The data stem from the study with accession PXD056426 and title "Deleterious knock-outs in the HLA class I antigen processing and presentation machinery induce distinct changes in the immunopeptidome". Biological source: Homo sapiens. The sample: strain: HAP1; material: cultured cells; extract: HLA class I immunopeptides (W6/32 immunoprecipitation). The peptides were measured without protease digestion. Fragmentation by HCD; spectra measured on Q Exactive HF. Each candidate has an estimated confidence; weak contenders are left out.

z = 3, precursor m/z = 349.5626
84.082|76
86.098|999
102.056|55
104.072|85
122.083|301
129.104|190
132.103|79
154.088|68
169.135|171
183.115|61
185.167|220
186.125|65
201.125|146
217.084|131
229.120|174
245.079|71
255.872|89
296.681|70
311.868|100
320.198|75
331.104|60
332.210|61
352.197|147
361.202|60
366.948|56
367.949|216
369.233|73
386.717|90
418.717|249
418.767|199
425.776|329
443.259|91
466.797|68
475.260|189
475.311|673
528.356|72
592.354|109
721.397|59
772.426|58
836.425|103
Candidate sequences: {"PVGRVHRLL": "highly likely"}
Chemical formula: C47H83N17O10
Error: +14.4 ppm
Explained intensity: 37%
Neutral mass: 1045.666 Da
Peak assignments: 86.098 = imm. L/I, 132.103 = y1, 169.135 = a2, 425.776 = y7++, 466.797 = y8-NH3++, 475.311 = y8++